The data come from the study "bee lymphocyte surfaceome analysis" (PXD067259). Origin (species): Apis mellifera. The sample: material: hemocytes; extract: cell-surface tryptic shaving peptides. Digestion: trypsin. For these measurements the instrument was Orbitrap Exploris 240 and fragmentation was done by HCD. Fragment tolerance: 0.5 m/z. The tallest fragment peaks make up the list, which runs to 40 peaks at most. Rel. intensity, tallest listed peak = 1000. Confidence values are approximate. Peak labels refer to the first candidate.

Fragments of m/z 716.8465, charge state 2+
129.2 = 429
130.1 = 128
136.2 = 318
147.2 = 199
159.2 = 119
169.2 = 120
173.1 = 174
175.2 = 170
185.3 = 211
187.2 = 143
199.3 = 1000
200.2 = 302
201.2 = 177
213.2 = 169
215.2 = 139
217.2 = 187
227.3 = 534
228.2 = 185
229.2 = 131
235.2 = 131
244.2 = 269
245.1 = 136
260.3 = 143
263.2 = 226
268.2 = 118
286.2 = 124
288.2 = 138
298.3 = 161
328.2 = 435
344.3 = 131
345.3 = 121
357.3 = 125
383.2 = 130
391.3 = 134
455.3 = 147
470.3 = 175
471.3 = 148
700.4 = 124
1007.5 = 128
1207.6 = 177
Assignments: 129.2 = y(1)-H2O | 136.2 = Y immonium | 147.2 = y(1) | 159.2 = W immonium | 199.3 = a(2) | 227.3 = b(2) | 298.3 = b(3) | 470.3 = y(3)
Putative IDs: {"IIAESGNYDHWK": "low, 45%", "something else": "low, 55%"}
Observed mass: 1431.678 Da